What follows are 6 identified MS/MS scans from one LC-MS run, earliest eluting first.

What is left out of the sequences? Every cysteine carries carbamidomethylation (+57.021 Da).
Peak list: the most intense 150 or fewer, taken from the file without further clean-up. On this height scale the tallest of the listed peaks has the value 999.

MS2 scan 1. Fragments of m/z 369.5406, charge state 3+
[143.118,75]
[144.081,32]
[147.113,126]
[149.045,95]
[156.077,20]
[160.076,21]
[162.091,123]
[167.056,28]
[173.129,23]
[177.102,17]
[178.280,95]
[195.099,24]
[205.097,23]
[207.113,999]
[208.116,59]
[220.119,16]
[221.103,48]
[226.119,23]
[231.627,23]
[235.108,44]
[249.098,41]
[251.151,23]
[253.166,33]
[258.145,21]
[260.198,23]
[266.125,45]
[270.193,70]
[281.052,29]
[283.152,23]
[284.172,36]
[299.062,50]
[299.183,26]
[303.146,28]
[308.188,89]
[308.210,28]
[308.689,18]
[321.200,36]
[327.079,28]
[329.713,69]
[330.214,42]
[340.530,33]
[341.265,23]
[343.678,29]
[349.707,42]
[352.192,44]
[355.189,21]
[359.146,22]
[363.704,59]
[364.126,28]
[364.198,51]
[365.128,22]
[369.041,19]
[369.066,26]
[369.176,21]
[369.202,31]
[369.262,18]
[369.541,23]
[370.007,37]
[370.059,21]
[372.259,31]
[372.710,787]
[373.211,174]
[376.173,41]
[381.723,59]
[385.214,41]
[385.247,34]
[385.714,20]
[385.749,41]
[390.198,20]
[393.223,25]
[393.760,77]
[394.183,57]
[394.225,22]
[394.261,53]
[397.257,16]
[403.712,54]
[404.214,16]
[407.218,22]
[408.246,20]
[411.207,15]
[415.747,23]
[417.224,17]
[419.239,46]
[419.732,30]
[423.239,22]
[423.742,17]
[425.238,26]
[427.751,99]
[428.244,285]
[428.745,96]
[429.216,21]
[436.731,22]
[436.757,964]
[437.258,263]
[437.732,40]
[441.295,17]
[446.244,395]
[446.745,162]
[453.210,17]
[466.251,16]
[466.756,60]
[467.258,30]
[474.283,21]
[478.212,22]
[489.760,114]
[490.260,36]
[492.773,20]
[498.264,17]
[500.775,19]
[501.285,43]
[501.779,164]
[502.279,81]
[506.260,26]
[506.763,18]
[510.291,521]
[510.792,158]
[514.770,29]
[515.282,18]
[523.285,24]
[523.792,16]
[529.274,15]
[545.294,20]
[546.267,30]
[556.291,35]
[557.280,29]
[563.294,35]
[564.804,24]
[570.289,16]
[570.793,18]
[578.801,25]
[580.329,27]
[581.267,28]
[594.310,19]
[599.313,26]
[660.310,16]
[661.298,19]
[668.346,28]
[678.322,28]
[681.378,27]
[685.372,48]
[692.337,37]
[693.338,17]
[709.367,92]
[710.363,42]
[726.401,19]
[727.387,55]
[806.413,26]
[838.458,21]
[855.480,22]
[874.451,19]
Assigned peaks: 147.11 -> y1 | 177.10 -> internal-FG-CO | 205.10 -> internal-FG | 207.11 -> a2 | 208.12 -> a2 M+1 | 235.11 -> b2 | 258.15 -> y2-H2O | 270.19 -> internal-IR | 340.53 -> y8+++ | 369.54 -> p+++ | 390.20 -> y3 | 408.25 -> y6++ | 427.75 -> y7-H2O++ | 428.24 -> y7-NH3++ | 428.75 -> y7-NH3++ M+1 | 436.76 -> y7++ | 437.26 -> y7++ M+1 | 474.28 -> internal-FGIR | 501.29 -> y8-H2O++ | 501.78 -> y8-NH3++ | 502.28 -> y8-NH3++ M+1 | 510.29 -> y8++ | 510.79 -> y8++ M+1 | 529.27 -> y4-NH3 | 685.37 -> y5-NH3 | 855.48 -> y7-NH3
Likeliest peptide: SFGIRRNEK (95%)
Modified residues: none
Formula: C47H79N17O14
Protein match: Large ribosomal subunit protein uL5 (RPL11, P62913)
Observed mass: 1105.600 Da

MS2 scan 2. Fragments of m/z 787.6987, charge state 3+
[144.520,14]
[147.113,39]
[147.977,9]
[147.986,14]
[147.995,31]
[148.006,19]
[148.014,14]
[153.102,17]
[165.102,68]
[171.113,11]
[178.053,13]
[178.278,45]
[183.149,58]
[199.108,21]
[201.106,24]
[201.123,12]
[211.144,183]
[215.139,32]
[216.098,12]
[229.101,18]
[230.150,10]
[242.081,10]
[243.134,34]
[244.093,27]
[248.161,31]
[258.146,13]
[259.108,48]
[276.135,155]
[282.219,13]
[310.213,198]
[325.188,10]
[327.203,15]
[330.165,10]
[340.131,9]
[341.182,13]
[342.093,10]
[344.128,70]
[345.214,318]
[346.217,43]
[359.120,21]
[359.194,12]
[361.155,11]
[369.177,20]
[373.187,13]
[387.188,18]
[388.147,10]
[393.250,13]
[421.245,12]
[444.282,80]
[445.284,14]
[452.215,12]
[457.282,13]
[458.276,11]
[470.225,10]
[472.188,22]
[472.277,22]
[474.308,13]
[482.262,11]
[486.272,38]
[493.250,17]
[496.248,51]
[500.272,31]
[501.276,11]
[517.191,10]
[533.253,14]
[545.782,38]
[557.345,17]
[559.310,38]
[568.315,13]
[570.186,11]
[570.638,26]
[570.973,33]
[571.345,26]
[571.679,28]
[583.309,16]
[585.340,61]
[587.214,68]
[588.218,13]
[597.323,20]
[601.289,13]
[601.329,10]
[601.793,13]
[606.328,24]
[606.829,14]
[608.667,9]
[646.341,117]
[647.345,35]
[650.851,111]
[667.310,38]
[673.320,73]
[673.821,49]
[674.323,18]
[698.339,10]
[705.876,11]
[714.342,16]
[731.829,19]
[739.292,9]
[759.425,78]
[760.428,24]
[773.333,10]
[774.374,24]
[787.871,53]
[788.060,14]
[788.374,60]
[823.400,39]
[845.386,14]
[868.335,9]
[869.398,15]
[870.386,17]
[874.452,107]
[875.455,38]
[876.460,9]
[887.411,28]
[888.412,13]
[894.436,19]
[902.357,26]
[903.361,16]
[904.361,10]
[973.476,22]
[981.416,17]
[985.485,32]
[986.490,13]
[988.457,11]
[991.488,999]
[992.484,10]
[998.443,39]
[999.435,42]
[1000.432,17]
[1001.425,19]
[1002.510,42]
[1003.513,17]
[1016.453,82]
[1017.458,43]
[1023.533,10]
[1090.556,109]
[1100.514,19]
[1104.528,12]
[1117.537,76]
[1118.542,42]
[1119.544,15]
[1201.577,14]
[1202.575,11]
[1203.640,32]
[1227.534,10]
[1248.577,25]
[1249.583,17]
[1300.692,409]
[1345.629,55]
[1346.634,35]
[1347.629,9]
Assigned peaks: 147.11 -> y1 | 215.14 -> a2 | 230.15 -> y2-H2O | 243.13 -> b2 | 248.16 -> y2 | 258.15 -> internal-SGL | 327.20 -> y3-H2O | 330.17 -> b3 | 344.13 -> internal-PMD | 345.21 -> y3 | 346.22 -> y3 M+1 | 359.12 -> internal-DQD | 359.19 -> a4 | 369.18 -> b4-H2O | 387.19 -> b4 | 388.15 -> internal-TNGD | 444.28 -> y4 | 445.28 -> y4 M+1 | 472.19 -> internal-PMDQ | 472.28 -> a5 | 482.26 -> b5-H2O | 493.25 -> y9-NH3++ | 500.27 -> b5 | 501.28 -> b5 M+1 | 559.31 -> y5 | 583.31 -> b6-H2O | 587.21 -> internal-PMDQD | 588.22 -> internal-PMDQD M+1 | 646.34 -> y6 | 647.35 -> y6 M+1 | 673.32 -> y12++ | 673.82 -> y12++ M+1 | 674.32 -> y12++ M+2 | 698.34 -> b7-NH3 | 759.43 -> y7 | 760.43 -> y7 M+1 | 869.40 -> b9-H2O | 870.39 -> b9-NH3 | 874.45 -> y8 | 875.46 -> y8 M+1 | 876.46 -> y8 M+2 | 887.41 -> b9 | 888.41 -> b9 M+1 | 985.49 -> y9-NH3 | 986.49 -> y9-NH3 M+1 | 988.46 -> a10 | 998.44 -> b10-H2O | 999.44 -> b10-NH3 | 1000.43 -> b10-NH3 M+1 | 1002.51 -> y9 | 1003.51 -> y9 M+1 | 1016.45 -> b10 | 1017.46 -> b10 M+1 | 1100.51 -> y10-NH3 | 1117.54 -> y10 | 1118.54 -> y10 M+1 | 1119.54 -> y10 M+2 | 1248.58 -> y11 | 1249.58 -> y11 M+1 | 1345.63 -> y12 | 1346.63 -> y12 M+1 | 1347.63 -> y12 M+2
Likeliest peptide: LESGLTNGDEPMDQDLSDVPTK (99%)
Modified residues: none
Formula: C97H157N25O41S
Protein match: Cleavage and polyadenylation specificity factor subunit 2 (CPSF2, Q9P2I0)
Observed mass: 2360.074 Da
Further peaks fit a co-eluting peptide: FQPLVPAGVSSSQMK, charge 2, m/z 788.41; its peaks: 276.14 -> b2 | 373.19 -> b3 | 486.27 -> b4 | 585.34 -> b5 | 667.31 -> y6 | 823.40 -> y8 | 894.44 -> y9 | 991.49 -> y10 | 1090.56 -> y11 | 1203.64 -> y12 | 1300.69 -> y13

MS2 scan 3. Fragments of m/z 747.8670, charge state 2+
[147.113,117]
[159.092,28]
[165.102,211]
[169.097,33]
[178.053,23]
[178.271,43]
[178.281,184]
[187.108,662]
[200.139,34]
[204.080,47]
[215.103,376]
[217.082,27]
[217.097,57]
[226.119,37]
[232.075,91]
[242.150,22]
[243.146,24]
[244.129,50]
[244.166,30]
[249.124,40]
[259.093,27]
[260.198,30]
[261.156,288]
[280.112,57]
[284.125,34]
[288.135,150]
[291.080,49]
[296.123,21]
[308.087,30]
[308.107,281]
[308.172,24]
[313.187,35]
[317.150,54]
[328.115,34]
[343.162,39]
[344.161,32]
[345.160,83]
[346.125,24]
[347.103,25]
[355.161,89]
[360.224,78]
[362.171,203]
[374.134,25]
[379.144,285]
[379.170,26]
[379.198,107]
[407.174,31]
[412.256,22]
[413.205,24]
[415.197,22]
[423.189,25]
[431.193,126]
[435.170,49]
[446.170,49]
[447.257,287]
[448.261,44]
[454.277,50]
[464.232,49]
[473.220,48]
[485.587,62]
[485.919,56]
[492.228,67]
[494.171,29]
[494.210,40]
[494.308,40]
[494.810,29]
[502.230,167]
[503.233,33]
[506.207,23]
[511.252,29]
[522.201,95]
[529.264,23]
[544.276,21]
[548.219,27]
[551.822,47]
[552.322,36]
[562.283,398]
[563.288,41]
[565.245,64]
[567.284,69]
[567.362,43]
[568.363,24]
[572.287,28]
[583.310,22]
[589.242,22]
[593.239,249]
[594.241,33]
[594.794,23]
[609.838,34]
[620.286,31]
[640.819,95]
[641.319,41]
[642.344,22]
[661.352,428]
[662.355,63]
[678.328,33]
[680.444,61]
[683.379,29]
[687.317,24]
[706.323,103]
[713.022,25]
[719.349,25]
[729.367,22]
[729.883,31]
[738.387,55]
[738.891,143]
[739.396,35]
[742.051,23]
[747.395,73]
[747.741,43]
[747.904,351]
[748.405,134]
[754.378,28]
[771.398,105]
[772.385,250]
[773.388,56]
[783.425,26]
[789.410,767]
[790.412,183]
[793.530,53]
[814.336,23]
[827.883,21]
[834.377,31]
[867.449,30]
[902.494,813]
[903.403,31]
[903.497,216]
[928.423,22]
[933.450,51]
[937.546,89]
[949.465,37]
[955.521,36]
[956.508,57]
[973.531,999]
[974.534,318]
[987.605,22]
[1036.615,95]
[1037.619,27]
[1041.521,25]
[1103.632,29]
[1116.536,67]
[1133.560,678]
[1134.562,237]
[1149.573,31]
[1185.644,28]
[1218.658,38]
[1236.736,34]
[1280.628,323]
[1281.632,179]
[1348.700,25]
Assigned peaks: 147.11 -> y1 | 187.11 -> a2 | 204.08 -> internal-CA-CO | 215.10 -> b2 | 232.08 -> internal-CA | 242.15 -> internal-IQ | 243.15 -> y2-H2O | 244.13 -> y2-NH3 | 261.16 -> y2 | 280.11 -> internal-FC-CO | 308.11 -> internal-FC | 313.19 -> internal-AIQ | 343.16 -> internal-QVD | 345.16 -> internal-CAI | 360.22 -> y3 | 362.17 -> b3 | 379.14 -> internal-FCA | 407.17 -> internal-VFC | 412.26 -> internal-AIQV | 447.26 -> y4 | 448.26 -> y4 M+1 | 473.22 -> internal-CAIQ | 492.23 -> internal-FCAI | 494.21 -> a4 | 522.20 -> b4 | 544.28 -> y5-H2O | 562.28 -> y5 | 563.29 -> y5 M+1 | 565.25 -> a5 | 567.28 -> y10++ | 593.24 -> b5 | 594.24 -> b5 M+1 | 640.82 -> y11++ | 641.32 -> y11++ M+1 | 661.35 -> y6 | 662.36 -> y6 M+1 | 678.33 -> a6 | 706.32 -> b6 | 771.40 -> y7-H2O | 772.39 -> y7-NH3 | 773.39 -> y7-NH3 M+1 | 789.41 -> y7 | 790.41 -> y7 M+1 | 834.38 -> b7 | 902.49 -> y8 | 903.50 -> y8 M+1 | 933.45 -> b8 | 955.52 -> y9-H2O | 956.51 -> y9-NH3 | 973.53 -> y9 | 974.53 -> y9 M+1 | 1116.54 -> y10-NH3 | 1133.56 -> y10 | 1134.56 -> y10 M+1 | 1280.63 -> y11 | 1281.63 -> y11 M+1
Likeliest peptide: DVFCAIQVDSVNK (99%)
Modified residues: only the fixed ones
Formula: C64H103N17O22S
Observed mass: 1493.719 Da

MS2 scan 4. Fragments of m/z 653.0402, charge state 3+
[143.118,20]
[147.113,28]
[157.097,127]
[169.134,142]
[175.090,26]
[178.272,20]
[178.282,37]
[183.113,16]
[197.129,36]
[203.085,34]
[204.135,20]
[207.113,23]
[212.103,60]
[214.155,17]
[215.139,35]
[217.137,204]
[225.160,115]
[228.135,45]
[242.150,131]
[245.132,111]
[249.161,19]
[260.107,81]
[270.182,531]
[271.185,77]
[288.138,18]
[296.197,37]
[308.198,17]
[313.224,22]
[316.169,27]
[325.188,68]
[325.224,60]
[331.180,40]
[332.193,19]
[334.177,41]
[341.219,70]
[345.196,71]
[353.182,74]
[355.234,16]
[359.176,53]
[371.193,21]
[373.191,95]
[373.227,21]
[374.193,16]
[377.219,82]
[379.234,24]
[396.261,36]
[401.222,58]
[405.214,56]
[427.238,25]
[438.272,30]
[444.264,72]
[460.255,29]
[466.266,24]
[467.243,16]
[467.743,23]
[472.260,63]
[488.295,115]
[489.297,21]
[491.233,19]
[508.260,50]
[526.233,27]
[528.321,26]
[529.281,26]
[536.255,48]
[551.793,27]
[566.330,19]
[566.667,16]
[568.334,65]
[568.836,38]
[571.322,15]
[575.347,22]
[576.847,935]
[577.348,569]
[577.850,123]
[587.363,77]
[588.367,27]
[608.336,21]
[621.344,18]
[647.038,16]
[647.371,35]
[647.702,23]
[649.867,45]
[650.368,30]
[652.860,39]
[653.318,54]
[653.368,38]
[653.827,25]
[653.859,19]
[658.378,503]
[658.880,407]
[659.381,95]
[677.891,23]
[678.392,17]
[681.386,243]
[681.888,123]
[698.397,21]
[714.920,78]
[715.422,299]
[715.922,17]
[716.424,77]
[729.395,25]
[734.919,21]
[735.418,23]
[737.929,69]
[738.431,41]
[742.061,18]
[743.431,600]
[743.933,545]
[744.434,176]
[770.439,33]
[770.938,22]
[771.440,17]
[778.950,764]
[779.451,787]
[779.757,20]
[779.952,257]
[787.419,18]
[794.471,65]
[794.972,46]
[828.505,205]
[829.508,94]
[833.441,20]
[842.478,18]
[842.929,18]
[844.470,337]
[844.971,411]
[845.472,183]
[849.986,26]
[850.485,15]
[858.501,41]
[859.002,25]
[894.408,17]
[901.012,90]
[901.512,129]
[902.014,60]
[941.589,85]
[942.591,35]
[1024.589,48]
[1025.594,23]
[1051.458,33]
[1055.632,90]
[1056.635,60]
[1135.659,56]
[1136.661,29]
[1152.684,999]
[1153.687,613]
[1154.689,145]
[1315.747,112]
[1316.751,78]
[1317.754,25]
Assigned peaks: 147.11 -> y1 | 157.10 -> b2 | 175.09 -> internal-MA-CO | 203.09 -> internal-MA | 204.14 -> y2 | 212.10 -> internal-PN | 214.16 -> internal-IQ-CO | 217.14 -> internal-LM-CO | 228.14 -> internal-NL | 242.15 -> internal-IQ | 245.13 -> internal-LM | 260.11 -> internal-MAG | 270.18 -> b3 | 271.19 -> b3 M+1 | 316.17 -> internal-LMA | 325.19 -> internal-PNL | 332.19 -> y3 | 334.18 -> internal-GLY | 341.22 -> internal-NLI | 355.23 -> internal-LIQ | 373.19 -> internal-LMAG | 373.23 -> a4 | 374.19 -> internal-LMAG M+1 | 401.22 -> b4 | 405.21 -> internal-AGLY | 438.27 -> internal-PNLI | 444.26 -> a5 | 472.26 -> b5 | 488.30 -> y4 | 489.30 -> y4 M+1 | 528.32 -> y9++ | 529.28 -> b6 | 566.33 -> internal-PNLIQ | 568.33 -> y10-NH3++ | 568.84 -> y10-NH3++ M+1 | 576.85 -> y10++ | 577.35 -> y10++ M+1 | 577.85 -> y10++ M+2 | 587.36 -> y5 | 588.37 -> y5 M+1 | 647.04 -> p-H2O+++ | 647.37 -> p-NH3+++ | 647.70 -> p-NH3+++ M+1 | 649.87 -> y11-NH3++ | 650.37 -> y11-NH3++ M+1 | 658.38 -> y11++ | 658.88 -> y11++ M+1 | 659.38 -> y11++ M+2 | 698.40 -> y6-NH3 | 714.92 -> y12++ | 715.42 -> y6 | 716.42 -> y6 M+1 | 734.92 -> y13-NH3++ | 735.42 -> y13-NH3++ M+1 | 743.43 -> y13++ | 743.93 -> y13++ M+1 | 744.43 -> y13++ M+2 | 770.44 -> y14-NH3++ | 770.94 -> y14-NH3++ M+1 | 771.44 -> y14-NH3++ M+2 | 778.95 -> y14++ | 779.45 -> y14++ M+1 | 779.95 -> y14++ M+2 | 787.42 -> b8-H2O | 828.51 -> y7 | 829.51 -> y7 M+1 | 844.47 -> y15++ | 844.97 -> y15++ M+1 | 845.47 -> y15++ M+2 | 901.01 -> y16++ | 901.51 -> y16++ M+1 | 902.01 -> y16++ M+2 | 941.59 -> y8 | 942.59 -> y8 M+1 | 1055.63 -> y9 | 1056.64 -> y9 M+1 | 1135.66 -> y10-NH3 | 1136.66 -> y10-NH3 M+1 | 1152.68 -> y10 | 1153.69 -> y10 M+1 | 1154.69 -> y10 M+2 | 1315.75 -> y11 | 1316.75 -> y11 M+1 | 1317.75 -> y11 M+2
Likeliest peptide: GVLMAGLYPNLIQVRQGK (99%)
Modified residues: none
Formula: C88H149N25O23S
Observed mass: 1956.099 Da

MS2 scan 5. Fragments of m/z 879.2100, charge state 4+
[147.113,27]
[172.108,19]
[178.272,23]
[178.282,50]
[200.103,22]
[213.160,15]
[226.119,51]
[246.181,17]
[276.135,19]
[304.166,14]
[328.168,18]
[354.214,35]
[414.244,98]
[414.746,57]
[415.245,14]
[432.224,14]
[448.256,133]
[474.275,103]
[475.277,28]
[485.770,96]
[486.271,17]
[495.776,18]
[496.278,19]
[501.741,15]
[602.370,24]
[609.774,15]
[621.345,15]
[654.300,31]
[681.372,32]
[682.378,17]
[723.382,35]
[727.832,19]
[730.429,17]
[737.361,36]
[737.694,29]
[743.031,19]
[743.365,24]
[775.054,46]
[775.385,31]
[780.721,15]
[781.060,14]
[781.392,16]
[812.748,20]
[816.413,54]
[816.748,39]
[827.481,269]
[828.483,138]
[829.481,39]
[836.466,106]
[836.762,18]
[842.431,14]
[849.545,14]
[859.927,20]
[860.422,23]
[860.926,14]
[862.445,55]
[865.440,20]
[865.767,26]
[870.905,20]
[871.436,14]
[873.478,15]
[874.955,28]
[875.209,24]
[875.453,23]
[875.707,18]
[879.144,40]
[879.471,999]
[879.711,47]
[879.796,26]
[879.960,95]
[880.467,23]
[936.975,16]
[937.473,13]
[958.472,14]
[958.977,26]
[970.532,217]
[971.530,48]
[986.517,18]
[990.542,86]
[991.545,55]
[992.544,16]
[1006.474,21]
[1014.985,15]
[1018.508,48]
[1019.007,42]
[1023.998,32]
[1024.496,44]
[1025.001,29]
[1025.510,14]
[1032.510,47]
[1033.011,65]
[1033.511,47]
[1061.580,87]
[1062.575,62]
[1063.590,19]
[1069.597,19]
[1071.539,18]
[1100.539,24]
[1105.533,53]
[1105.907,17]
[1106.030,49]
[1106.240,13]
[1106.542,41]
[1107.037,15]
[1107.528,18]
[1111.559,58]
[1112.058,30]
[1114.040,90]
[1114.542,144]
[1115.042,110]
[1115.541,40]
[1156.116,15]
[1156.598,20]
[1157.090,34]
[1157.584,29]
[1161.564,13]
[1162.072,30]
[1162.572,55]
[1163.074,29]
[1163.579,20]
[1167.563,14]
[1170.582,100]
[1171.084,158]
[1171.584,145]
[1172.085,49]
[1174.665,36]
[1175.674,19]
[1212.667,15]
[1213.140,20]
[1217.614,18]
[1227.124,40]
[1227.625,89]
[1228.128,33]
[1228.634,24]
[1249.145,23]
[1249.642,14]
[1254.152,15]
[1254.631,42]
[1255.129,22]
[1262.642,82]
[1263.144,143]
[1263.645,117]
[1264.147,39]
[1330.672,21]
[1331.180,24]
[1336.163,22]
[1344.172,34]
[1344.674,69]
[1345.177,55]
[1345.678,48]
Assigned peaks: 147.11 -> y1 | 172.11 -> a2 | 200.10 -> b2 | 246.18 -> y2 | 328.17 -> internal-PMV | 354.21 -> internal-PQK | 414.24 -> y7++ | 414.75 -> y7++ M+1 | 415.25 -> y7++ M+2 | 474.28 -> y4 | 475.28 -> y4 M+1 | 486.27 -> internal-RIDT | 495.78 -> y8++ | 496.28 -> y8++ M+1 | 602.37 -> y5 | 681.37 -> internal-PQKPMV | 682.38 -> internal-PQKPMV M+1 | 730.43 -> y6 | 737.36 -> b13-NH3++ | 743.03 -> b19+++ | 743.37 -> b19+++ M+1 | 780.72 -> b20+++ | 781.06 -> b20+++ M+1 | 781.39 -> b20+++ M+2 | 827.48 -> y7 | 828.48 -> y7 M+1 | 829.48 -> y7 M+2 | 859.93 -> b15++ | 860.42 -> b15++ M+1 | 860.93 -> b15++ M+2 | 874.96 -> p-NH3++++ | 875.21 -> p-NH3++++ M+1 | 875.45 -> p-NH3++++ M+2 | 875.71 -> p-NH3++++ M+3 | 958.47 -> b17-NH3++ | 958.98 -> b17-NH3++ M+1 | 990.54 -> y8 | 991.55 -> y8 M+1 | 992.54 -> y8 M+2 | 1024.00 -> b18-NH3++ | 1024.50 -> b18-NH3++ M+1 | 1025.00 -> b18-NH3++ M+2 | 1025.51 -> b18-NH3++ M+3 | 1032.51 -> b18++ | 1033.01 -> b18++ M+1 | 1033.51 -> b18++ M+2 | 1061.58 -> y9 | 1062.58 -> y9 M+1 | 1105.53 -> b19-NH3++ | 1106.03 -> b19-NH3++ M+1 | 1114.04 -> b19++ | 1114.54 -> b19++ M+1 | 1115.04 -> b19++ M+2 | 1115.54 -> b19++ M+3 | 1162.07 -> b20-NH3++ | 1162.57 -> b20-NH3++ M+1 | 1163.07 -> b20-NH3++ M+2 | 1163.58 -> b20-NH3++ M+3 | 1170.58 -> b20++ | 1171.08 -> b20++ M+1 | 1171.58 -> b20++ M+2 | 1172.09 -> b20++ M+3 | 1174.67 -> y10 | 1175.67 -> y10 M+1 | 1227.12 -> b21++ | 1227.63 -> b21++ M+1 | 1228.13 -> b21++ M+2 | 1228.63 -> b21++ M+3 | 1262.64 -> b22++ | 1263.14 -> b22++ M+1 | 1263.65 -> b22++ M+2 | 1264.15 -> b22++ M+3 | 1344.17 -> b23++ | 1344.67 -> b23++ M+1 | 1345.18 -> b23++ M+2 | 1345.68 -> b23++ M+3
Likeliest peptide: QAMGTIGYNQRNRIDTLMYLLAYPQKPMVK (90%)
Modified residues: none
Formula: C156H253N43O43S3
Observed mass: 3512.811 Da

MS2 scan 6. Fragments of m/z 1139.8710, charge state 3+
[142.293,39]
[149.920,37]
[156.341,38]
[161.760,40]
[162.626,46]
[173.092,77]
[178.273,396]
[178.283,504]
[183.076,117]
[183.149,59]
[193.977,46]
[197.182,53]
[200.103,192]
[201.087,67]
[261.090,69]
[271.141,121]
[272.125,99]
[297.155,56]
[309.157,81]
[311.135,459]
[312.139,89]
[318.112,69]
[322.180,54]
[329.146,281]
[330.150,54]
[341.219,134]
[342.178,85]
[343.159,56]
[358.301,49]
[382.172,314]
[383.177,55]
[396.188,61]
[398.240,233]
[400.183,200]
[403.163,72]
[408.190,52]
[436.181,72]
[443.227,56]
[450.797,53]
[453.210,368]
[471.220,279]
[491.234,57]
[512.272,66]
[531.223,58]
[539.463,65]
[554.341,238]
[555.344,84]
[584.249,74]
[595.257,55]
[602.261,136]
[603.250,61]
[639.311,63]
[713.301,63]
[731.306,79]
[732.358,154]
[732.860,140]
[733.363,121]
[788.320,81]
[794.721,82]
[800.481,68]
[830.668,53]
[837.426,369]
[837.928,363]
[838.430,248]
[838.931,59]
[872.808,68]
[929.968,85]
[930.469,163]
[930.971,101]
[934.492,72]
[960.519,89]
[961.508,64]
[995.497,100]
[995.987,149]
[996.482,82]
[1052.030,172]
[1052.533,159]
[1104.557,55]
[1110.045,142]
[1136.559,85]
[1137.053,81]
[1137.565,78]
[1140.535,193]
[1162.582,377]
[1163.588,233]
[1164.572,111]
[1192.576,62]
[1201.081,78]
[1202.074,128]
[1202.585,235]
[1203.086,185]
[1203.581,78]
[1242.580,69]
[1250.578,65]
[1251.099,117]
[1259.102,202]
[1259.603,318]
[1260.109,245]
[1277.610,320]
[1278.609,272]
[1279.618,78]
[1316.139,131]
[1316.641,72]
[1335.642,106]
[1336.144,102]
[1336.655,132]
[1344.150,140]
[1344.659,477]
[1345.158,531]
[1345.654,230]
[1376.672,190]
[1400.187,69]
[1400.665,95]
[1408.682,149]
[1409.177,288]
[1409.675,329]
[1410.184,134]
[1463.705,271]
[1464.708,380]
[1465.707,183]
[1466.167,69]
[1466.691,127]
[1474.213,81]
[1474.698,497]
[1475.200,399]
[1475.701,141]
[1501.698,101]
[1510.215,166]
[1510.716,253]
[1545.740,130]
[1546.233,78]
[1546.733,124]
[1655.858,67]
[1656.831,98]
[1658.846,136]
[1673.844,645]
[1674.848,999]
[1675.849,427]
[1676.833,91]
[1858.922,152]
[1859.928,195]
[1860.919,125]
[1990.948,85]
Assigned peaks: 173.09 -> a2 | 183.08 -> b2-H2O | 200.10 -> internal-AQ | 201.09 -> b2 | 261.09 -> internal-ME | 271.14 -> internal-AQA | 311.14 -> b3-H2O | 312.14 -> b3-H2O M+1 | 318.11 -> internal-MEG | 329.15 -> b3 | 330.15 -> b3 M+1 | 341.22 -> y3 | 342.18 -> internal-AQAA | 382.17 -> b4-H2O | 383.18 -> b4-H2O M+1 | 398.24 -> y4 | 400.18 -> b4 | 403.16 -> internal-AAME | 443.23 -> a5 | 453.21 -> b5-H2O | 471.22 -> b5 | 512.27 -> internal-PISVD | 554.34 -> y5 | 555.34 -> y5 M+1 | 584.25 -> b6-H2O | 602.26 -> b6 | 639.31 -> y10++ | 713.30 -> b7-H2O | 731.31 -> b7 | 732.36 -> y12++ | 732.86 -> y12++ M+1 | 733.36 -> y12++ M+2 | 788.32 -> b8 | 800.48 -> y7 | 837.43 -> y14++ | 837.93 -> y14++ M+1 | 838.43 -> y14++ M+2 | 838.93 -> y14++ M+3 | 929.97 -> y16++ | 930.47 -> y16++ M+1 | 930.97 -> y16++ M+2 | 960.52 -> y8 | 995.50 -> y17++ | 1052.03 -> y18++ | 1052.53 -> y18++ M+1 | 1162.58 -> y9 | 1163.59 -> y9 M+1 | 1164.57 -> y20-H2O++ | 1202.07 -> y21++ | 1202.59 -> y21++ M+1 | 1203.09 -> y21++ M+2 | 1203.58 -> y21++ M+3 | 1250.58 -> y22-NH3++ | 1259.10 -> y22++ | 1259.60 -> y22++ M+1 | 1260.11 -> y22++ M+2 | 1277.61 -> y10 | 1278.61 -> y10 M+1 | 1279.62 -> y10 M+2 | 1335.64 -> y24-NH3++ | 1336.14 -> y24-NH3++ M+1 | 1336.66 -> y24-NH3++ M+2 | 1344.15 -> y24++ | 1376.67 -> y11 | 1408.68 -> y25++ | 1409.18 -> y25++ M+1 | 1409.68 -> y25++ M+2 | 1410.18 -> y25++ M+3 | 1463.71 -> y12 | 1464.71 -> y12 M+1 | 1465.71 -> y12 M+2 | 1474.21 -> y26++ | 1501.70 -> b27-H2O++ | 1655.86 -> y14-H2O | 1656.83 -> y14-NH3 | 1673.84 -> y14 | 1674.85 -> y14 M+1 | 1675.85 -> y14 M+2 | 1858.92 -> y16 | 1859.93 -> y16 M+1 | 1860.92 -> y16 M+2
Likeliest peptide: EAQAAMEGLNGQDLMGQPISVDW[Oxidation]CFVRGPPK (99%)
Modified residues: oxidation on W23
Formula: C147H229N41O47S3
Observed mass: 3416.591 Da

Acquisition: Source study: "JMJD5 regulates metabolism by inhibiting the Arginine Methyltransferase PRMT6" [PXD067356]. Organisms in this study: Homo sapiens and Mus musculus. The study asks how the dioxygenase JMJD5 acts on its targets and identifies arginine hydroxylation of ISY1, which then inhibits PRMT6. These runs analyse ISY1 in the presence of wild-type or catalytically dead JMJD5, in triplicate, presumably to detect the JMJD5-dependent hydroxylation. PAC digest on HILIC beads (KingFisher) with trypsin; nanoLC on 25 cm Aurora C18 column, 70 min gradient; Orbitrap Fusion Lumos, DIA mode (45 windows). Conditions of this sample: genotype: JMJD5 wild type. Digestion: trypsin. Instrument: Orbitrap Fusion Lumos, HCD.